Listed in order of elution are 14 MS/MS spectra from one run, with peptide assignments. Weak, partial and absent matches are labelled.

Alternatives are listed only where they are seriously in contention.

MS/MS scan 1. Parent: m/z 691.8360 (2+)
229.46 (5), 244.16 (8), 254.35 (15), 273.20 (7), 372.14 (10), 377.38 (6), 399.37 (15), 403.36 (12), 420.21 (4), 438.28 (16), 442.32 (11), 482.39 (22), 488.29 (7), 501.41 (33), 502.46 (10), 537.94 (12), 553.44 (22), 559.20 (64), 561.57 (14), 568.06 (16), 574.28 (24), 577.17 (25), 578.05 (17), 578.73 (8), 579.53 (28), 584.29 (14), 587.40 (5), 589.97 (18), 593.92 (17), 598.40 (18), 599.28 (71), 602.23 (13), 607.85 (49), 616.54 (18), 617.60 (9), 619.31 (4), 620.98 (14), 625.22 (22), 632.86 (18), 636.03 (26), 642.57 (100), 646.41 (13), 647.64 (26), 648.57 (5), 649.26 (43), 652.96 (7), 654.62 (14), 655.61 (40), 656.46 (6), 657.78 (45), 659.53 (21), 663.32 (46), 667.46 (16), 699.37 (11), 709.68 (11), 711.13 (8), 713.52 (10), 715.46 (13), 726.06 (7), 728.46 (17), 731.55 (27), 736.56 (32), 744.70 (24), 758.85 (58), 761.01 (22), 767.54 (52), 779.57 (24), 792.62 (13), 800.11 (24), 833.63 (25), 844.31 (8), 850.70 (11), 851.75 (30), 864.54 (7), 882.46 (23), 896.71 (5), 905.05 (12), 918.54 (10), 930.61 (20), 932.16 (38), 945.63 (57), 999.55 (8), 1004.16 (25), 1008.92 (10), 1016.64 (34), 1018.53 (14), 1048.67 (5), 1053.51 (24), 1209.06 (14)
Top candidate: AASHADVDDGVVAR
Reliability: 95%
Formula: C56H91N19O22; Precursor neutral mass: 1381.657 Da; Residues the ladder does not order: S3-H4, G10-R14
Assignments:
m/z 945.63: y9
m/z 767.54: b8
m/z 1016.64: y10
m/z 501.41: y5
m/z 731.55: y7
m/z 882.46: b9
m/z 553.44: b6
m/z 616.54: y6
m/z 438.28: b5
m/z 620.98: y12²⁺
m/z 502.46: y5 13C
m/z 713.52: y7-H2O
m/z 617.60: y6 13C
m/z 864.54: b9-H2O
m/z 420.21: b5-H2O

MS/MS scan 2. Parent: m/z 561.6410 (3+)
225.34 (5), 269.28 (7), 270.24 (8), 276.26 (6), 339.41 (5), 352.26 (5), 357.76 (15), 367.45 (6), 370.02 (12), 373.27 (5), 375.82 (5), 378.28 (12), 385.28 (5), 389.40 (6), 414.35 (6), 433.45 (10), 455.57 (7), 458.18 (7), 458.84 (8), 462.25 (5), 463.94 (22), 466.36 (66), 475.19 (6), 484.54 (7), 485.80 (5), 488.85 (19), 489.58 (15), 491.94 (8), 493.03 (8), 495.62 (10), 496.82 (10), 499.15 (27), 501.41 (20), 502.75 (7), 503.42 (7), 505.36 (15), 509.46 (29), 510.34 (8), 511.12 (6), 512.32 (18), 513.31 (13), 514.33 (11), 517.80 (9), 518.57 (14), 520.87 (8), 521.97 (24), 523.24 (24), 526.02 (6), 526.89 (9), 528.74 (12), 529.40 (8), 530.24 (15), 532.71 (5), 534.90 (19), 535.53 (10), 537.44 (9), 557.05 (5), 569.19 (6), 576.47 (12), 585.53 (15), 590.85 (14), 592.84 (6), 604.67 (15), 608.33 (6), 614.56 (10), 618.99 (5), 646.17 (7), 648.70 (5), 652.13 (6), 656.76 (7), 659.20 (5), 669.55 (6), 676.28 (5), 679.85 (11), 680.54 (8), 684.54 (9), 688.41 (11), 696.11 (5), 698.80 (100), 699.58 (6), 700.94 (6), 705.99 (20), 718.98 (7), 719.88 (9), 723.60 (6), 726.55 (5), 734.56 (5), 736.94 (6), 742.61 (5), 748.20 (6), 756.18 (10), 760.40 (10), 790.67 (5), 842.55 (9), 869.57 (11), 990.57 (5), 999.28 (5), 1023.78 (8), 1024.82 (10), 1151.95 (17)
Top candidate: STVPKGRQEDLVKPE
Reliability: 75%
Precursor neutral mass: 1681.901 Da
Assignments:
m/z 698.80: y12²⁺
m/z 466.36: y12³⁺
m/z 499.15: y13³⁺
m/z 719.88: b13²⁺
m/z 270.24: b3-H2O
m/z 726.55: b7
m/z 385.28: b4
m/z 373.27: y3

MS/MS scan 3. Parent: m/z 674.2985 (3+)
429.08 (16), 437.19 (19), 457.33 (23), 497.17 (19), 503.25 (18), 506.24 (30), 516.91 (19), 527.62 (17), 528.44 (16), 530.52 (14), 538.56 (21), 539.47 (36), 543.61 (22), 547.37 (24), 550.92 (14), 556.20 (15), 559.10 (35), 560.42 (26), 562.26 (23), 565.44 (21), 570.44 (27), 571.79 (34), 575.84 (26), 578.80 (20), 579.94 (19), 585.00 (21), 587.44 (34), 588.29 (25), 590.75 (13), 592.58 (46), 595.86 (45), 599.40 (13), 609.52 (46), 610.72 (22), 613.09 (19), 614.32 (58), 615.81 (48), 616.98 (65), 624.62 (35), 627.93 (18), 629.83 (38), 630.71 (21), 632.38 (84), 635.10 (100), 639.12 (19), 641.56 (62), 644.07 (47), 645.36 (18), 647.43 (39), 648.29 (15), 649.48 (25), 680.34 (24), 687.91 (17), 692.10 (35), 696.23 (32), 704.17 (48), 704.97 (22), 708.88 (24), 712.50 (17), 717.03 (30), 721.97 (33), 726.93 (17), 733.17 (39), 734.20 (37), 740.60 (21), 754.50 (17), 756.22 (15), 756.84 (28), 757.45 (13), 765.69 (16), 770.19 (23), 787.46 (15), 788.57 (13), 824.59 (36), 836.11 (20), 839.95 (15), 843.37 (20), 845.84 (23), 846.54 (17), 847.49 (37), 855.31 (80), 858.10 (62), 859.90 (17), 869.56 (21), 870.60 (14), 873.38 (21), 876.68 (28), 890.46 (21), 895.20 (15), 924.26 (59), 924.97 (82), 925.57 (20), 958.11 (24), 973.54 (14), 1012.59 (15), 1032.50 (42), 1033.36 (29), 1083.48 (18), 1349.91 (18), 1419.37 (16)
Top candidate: not identified
Precursor neutral mass: 2019.874 Da

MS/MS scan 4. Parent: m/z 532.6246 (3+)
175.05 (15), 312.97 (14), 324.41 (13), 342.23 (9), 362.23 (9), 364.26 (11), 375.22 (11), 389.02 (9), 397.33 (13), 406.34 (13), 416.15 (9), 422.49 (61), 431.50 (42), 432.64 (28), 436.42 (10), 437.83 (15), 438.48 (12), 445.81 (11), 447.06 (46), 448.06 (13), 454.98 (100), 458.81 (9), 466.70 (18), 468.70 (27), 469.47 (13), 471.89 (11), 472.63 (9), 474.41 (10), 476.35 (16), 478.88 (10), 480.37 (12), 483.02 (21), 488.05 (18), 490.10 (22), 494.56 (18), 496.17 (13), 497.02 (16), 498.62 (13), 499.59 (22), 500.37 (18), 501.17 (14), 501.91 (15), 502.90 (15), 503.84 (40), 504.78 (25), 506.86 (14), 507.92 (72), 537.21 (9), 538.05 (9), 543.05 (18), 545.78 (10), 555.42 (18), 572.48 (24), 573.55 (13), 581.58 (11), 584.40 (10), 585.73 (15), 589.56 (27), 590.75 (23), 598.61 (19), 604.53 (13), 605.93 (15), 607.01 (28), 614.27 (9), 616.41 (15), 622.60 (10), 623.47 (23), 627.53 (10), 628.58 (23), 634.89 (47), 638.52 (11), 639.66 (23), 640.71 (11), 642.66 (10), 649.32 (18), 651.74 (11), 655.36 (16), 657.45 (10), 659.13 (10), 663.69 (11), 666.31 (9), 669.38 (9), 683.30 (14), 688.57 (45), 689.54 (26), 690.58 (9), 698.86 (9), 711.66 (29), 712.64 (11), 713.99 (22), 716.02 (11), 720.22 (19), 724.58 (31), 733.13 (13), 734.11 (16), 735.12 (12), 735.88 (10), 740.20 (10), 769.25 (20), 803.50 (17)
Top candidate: RRETLHDVTALER
Reliability: 55%
Precursor neutral mass: 1594.852 Da
Assignments:
m/z 454.98: b7²⁺
m/z 688.57: y6
m/z 689.54: y6 13C
m/z 803.50: y7
m/z 175.05: y1
m/z 397.33: b6²⁺

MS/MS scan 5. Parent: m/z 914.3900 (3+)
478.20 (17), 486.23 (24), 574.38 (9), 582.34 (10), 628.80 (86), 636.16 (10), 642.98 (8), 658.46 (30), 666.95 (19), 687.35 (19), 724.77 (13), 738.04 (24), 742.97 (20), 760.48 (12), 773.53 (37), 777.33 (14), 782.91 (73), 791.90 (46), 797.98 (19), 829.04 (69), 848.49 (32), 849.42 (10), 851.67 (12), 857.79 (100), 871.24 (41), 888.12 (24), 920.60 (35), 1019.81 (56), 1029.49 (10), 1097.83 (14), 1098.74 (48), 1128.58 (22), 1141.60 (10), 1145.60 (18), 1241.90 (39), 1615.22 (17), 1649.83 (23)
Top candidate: no peptide assigned
Precursor neutral mass: 2740.148 Da

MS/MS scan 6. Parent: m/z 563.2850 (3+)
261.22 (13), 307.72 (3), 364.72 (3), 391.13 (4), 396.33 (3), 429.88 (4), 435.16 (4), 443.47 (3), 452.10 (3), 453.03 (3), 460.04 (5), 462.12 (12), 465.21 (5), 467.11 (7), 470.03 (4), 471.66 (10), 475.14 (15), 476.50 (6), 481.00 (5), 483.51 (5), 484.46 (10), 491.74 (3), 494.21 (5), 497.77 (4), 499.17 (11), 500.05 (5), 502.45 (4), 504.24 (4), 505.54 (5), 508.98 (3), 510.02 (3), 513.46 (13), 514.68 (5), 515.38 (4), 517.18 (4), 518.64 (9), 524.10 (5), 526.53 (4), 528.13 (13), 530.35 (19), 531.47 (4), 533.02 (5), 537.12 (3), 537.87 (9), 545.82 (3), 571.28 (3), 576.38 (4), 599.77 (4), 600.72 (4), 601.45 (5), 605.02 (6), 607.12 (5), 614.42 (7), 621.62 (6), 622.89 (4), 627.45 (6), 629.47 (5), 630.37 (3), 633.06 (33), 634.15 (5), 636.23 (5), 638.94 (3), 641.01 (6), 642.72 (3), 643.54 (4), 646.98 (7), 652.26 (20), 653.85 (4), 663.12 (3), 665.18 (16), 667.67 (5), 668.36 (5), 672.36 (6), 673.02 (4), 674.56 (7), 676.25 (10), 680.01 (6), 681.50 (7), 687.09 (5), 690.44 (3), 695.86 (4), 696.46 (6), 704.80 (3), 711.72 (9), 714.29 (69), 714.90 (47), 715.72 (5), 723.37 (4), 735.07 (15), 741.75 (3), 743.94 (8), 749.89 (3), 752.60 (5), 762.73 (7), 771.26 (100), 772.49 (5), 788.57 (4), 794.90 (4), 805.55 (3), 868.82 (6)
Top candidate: not identified
Precursor neutral mass: 1686.833 Da

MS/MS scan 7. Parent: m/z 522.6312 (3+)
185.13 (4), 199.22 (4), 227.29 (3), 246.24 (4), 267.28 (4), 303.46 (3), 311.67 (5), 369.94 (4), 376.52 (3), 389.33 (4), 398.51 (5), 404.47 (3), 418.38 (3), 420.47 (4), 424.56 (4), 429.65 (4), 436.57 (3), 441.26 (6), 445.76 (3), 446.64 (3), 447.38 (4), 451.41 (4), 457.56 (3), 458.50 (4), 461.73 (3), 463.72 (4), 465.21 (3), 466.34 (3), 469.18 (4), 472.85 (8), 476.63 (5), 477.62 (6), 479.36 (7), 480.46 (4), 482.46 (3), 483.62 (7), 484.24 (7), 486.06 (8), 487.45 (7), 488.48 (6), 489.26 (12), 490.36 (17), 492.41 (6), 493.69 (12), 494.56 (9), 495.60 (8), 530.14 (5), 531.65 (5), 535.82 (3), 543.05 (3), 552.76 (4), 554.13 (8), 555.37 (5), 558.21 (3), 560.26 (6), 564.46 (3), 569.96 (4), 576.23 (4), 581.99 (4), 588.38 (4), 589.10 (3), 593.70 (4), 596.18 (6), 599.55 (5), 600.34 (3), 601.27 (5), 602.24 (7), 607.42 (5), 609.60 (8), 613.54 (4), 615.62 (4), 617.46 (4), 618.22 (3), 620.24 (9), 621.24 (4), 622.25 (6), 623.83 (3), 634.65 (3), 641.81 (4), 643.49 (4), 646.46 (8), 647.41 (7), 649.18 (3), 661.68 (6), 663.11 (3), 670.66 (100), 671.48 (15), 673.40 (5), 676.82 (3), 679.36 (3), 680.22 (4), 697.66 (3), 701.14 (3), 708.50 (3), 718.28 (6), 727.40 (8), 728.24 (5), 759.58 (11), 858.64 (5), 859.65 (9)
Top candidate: LLTSRPFEAFKTR
Reliability: 35%
Precursor neutral mass: 1564.872 Da
Assignments:
m/z 670.66: y11²⁺
m/z 489.26: y8-H2O²⁺
m/z 620.24: y10²⁺
m/z 727.40: y12²⁺

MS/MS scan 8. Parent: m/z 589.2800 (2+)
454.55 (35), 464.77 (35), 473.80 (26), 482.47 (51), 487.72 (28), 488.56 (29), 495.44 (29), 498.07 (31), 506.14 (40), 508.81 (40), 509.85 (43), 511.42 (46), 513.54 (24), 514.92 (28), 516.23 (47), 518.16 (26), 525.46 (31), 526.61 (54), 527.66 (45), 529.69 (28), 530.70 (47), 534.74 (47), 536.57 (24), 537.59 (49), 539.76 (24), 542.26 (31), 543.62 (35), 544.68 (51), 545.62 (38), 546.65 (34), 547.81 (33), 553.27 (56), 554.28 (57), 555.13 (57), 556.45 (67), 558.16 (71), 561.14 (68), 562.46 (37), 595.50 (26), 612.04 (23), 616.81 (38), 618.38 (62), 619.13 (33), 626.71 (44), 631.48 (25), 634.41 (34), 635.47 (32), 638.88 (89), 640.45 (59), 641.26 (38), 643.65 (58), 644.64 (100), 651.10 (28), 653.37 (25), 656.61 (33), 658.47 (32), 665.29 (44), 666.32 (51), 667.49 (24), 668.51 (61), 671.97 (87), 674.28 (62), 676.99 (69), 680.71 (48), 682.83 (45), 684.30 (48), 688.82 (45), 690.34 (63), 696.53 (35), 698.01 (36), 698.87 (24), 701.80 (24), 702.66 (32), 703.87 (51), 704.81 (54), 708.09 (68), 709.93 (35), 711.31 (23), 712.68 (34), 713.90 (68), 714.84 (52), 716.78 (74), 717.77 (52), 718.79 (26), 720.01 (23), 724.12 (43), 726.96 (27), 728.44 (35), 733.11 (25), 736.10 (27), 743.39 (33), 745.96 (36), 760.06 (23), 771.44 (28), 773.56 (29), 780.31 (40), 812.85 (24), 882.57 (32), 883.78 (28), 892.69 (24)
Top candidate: no peptide assigned
Precursor neutral mass: 1176.545 Da

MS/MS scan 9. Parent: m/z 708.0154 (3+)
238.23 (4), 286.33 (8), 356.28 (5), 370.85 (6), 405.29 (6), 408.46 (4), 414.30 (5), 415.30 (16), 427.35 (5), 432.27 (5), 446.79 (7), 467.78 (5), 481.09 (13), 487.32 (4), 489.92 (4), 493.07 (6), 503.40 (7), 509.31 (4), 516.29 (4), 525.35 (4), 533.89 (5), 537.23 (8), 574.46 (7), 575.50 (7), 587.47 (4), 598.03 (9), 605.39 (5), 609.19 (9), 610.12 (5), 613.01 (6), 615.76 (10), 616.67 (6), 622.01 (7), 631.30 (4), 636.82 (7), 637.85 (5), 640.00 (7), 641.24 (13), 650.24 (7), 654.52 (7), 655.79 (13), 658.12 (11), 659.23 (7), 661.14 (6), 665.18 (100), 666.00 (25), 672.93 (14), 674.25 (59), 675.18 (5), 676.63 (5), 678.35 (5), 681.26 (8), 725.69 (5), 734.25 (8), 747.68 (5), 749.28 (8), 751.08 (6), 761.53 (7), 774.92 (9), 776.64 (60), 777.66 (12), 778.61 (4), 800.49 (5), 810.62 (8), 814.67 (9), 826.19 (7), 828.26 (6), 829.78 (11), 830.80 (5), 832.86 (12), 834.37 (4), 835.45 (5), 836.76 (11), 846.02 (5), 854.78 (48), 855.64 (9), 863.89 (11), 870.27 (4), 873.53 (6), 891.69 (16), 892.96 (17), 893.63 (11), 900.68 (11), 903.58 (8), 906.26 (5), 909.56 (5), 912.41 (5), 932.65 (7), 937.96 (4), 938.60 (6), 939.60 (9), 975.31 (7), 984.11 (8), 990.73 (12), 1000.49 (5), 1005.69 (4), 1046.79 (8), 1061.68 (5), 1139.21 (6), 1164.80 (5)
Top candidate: EREPRAESYLDAMAASGIR
Reliability: 30%
Precursor neutral mass: 2121.024 Da
Assignments:
m/z 665.18: y18³⁺ or b11-H2O²⁺
m/z 776.64: y8
m/z 674.25: b11²⁺
m/z 854.78: y16²⁺
m/z 415.30: b3
m/z 891.69: y9
m/z 777.66: y8 13C
m/z 774.92: b13²⁺
m/z 286.33: b2
m/z 810.62: b14²⁺
m/z 574.46: y6

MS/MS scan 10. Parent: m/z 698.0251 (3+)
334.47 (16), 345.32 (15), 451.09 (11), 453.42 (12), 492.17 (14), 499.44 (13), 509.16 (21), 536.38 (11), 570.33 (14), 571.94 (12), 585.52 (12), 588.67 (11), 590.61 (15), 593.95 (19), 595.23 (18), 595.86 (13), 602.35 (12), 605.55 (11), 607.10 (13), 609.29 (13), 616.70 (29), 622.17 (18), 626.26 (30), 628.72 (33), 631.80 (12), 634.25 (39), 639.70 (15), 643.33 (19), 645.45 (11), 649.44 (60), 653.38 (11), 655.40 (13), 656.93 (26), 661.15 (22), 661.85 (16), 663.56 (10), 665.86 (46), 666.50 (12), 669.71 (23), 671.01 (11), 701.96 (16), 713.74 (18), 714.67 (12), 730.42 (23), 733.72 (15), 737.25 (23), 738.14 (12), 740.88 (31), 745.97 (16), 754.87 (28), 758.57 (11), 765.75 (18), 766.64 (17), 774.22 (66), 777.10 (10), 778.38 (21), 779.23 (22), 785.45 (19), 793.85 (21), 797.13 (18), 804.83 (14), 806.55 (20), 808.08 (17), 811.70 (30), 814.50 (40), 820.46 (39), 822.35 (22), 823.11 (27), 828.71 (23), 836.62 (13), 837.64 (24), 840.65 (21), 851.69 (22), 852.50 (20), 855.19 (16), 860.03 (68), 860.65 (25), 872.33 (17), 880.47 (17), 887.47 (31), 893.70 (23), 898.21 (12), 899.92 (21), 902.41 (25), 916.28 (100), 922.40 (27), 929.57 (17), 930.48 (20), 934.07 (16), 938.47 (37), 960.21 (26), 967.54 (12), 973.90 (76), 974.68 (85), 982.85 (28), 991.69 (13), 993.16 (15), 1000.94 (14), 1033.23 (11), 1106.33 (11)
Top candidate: SEVIREASRNLLGEFEDK
Reliability: 40%
Precursor neutral mass: 2091.053 Da
Assignments:
m/z 916.28: b16²⁺
m/z 973.90: b17²⁺
m/z 649.44: b17³⁺
m/z 938.47: y16²⁺
m/z 628.72: b11²⁺
m/z 626.26: y16³⁺
m/z 851.69: b15²⁺
m/z 785.45: b7
m/z 872.33: b8
m/z 571.94: b10²⁺

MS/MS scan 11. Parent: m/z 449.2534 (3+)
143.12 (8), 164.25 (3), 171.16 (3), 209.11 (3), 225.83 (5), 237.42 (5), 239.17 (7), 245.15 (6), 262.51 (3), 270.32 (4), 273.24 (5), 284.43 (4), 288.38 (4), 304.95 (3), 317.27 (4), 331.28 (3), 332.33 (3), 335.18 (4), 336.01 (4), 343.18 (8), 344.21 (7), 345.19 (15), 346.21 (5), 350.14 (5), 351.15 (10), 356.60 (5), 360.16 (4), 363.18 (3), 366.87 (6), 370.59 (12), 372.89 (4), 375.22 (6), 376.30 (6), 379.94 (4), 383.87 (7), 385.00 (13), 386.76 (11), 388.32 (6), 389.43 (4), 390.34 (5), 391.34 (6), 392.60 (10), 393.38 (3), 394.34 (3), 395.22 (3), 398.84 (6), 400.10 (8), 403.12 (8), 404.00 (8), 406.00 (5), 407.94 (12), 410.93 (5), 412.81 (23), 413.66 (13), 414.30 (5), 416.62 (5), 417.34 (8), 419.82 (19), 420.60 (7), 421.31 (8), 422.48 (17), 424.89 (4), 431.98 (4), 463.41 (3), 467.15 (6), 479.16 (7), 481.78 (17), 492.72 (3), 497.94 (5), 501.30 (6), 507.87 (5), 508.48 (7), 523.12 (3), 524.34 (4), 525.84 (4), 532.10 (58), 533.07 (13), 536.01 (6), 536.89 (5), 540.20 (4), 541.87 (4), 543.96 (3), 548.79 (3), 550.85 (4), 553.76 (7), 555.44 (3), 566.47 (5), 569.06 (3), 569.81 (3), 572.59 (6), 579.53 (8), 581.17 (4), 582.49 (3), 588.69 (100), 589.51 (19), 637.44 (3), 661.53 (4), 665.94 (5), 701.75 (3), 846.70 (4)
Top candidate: no confident match
Precursor neutral mass: 1344.738 Da

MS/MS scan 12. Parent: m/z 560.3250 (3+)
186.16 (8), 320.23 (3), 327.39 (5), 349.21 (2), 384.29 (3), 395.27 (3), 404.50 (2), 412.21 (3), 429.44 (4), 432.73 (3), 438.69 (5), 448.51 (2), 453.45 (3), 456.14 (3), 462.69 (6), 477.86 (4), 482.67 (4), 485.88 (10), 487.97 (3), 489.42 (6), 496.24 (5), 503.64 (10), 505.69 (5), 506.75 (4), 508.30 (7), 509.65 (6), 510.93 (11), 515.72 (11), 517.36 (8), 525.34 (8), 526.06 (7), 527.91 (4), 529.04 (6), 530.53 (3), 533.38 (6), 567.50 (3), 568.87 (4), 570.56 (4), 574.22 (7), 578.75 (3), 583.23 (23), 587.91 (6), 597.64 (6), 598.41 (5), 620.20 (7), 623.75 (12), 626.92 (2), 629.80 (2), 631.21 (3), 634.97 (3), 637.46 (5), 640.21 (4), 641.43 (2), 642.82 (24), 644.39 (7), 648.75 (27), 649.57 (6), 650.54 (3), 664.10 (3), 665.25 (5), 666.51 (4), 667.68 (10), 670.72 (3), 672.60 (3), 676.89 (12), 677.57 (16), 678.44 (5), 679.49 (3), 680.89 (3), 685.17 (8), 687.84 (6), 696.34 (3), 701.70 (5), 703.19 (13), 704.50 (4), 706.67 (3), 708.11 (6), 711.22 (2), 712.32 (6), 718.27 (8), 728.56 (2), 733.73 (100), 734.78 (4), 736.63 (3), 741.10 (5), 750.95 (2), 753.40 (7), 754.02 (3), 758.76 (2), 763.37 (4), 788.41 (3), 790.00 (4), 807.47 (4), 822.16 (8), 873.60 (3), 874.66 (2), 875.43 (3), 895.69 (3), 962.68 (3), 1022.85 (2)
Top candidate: NVLGPVREGDILQLR
Reliability: 50%
Precursor neutral mass: 1677.953 Da
Assignments:
m/z 733.73: y13²⁺
m/z 648.75: y11²⁺
m/z 623.75: b12-H2O²⁺ or b12-NH3²⁺
m/z 676.89: y12²⁺
m/z 186.16: a2
m/z 384.29: b4

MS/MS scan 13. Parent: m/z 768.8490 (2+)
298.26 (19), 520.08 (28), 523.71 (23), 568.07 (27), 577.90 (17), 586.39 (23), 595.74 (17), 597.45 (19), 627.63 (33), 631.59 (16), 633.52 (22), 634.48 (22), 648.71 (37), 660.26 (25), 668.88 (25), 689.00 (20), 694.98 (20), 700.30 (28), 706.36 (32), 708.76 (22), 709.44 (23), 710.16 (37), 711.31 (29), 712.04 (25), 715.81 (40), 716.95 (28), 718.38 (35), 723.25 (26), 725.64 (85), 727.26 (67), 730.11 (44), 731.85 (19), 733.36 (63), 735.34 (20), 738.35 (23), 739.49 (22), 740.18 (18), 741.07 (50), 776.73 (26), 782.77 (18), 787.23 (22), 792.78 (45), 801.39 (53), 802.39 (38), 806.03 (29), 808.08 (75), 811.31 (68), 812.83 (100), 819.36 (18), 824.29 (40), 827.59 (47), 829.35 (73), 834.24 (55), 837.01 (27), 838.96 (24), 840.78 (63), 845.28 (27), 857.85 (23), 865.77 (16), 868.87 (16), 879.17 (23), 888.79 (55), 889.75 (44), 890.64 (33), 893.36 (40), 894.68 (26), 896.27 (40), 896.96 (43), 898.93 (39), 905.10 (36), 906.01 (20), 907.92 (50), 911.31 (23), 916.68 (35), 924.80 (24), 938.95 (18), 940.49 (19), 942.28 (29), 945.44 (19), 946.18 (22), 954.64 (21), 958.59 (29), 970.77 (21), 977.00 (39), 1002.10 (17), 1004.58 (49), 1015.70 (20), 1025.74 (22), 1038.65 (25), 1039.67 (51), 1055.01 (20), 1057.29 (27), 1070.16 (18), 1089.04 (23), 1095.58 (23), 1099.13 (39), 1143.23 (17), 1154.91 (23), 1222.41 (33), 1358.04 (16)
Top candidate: unknown
Precursor neutral mass: 1535.683 Da

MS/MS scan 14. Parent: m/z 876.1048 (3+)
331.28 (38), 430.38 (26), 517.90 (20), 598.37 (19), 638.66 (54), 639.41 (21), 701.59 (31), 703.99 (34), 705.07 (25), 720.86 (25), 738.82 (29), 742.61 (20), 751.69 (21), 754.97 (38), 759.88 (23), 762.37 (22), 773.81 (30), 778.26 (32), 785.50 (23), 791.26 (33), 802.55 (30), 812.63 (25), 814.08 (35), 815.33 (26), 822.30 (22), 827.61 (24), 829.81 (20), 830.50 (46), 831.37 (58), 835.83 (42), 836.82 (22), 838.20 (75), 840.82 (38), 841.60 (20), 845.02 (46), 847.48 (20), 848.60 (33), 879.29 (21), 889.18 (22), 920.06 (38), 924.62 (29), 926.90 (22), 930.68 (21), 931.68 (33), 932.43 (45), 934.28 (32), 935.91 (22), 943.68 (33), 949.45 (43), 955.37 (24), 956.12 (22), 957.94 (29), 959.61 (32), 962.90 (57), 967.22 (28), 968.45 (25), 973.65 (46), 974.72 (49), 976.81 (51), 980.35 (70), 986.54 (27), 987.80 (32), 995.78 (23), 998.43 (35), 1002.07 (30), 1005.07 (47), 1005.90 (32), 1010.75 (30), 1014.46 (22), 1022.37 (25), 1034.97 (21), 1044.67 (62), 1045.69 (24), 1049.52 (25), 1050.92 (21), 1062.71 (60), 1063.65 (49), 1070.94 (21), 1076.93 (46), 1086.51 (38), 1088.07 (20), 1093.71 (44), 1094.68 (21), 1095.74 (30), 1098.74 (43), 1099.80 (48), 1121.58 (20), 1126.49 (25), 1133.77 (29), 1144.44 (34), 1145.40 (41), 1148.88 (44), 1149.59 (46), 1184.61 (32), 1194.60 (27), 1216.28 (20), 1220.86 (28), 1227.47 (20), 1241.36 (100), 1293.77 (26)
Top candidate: no reliable match
Precursor neutral mass: 2625.293 Da

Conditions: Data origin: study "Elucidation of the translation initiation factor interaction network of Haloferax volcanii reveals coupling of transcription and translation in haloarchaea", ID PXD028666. Sample origin: Haloferax volcanii. Experimental condition: material: cytoplasmic extract, nickel affinity eluate; extract: His6-tag co-affinity isolation, tryptic digest. Digest: trypsin. The spectra come from LTQ Orbitrap Velos, and fragmentation was by CID. Low-resolution MS/MS; allow 0.5 m/z on fragment masses.